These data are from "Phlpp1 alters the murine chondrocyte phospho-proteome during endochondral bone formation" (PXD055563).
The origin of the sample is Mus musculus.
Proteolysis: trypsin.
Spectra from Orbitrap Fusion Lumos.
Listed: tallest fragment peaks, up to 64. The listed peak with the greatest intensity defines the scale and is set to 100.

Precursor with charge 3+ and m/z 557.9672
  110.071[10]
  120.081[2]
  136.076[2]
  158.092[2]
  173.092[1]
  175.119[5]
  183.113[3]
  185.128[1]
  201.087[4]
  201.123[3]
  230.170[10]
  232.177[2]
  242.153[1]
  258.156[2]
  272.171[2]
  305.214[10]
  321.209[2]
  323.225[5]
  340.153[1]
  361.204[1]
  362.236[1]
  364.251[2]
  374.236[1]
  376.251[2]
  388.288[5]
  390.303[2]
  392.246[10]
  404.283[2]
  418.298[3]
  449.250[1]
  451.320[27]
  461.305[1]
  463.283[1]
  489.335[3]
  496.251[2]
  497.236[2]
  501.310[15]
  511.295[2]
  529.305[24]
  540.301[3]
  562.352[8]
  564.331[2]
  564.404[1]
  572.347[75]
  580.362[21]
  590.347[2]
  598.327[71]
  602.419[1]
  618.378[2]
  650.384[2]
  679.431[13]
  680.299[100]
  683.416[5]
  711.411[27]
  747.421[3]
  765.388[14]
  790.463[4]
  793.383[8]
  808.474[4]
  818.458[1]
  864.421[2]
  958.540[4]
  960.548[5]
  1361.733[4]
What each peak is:
- 110.071: H immonium
- 173.092: int(AE-CO)
- 185.128: int(IA)
- 201.087: int(AE)
- 305.214: whole tag
- 364.251: a1
- 392.246: b1
- 451.320: y1
- 497.236: b6++
- 501.310: a2
- 511.295: b2-H2O
- 529.305: b2
- 562.352: y2-H2O
- 580.362: y2
- 679.431: y3
- 680.299: b3
- 765.388: a4
- 790.463: y4-H2O
- 793.383: b4
- 808.474: y4
- 864.421: b5
Sequences that fit:
  [TMTpro]-SHC[Trioxidation]IAEVEK[TMTpro] (probable)
Bonds covered: 8 of 8
Protein match: Albumin (ALB, P02769)
Residues: 310-318
Taxon: Bos taurus
Order taken from the database: none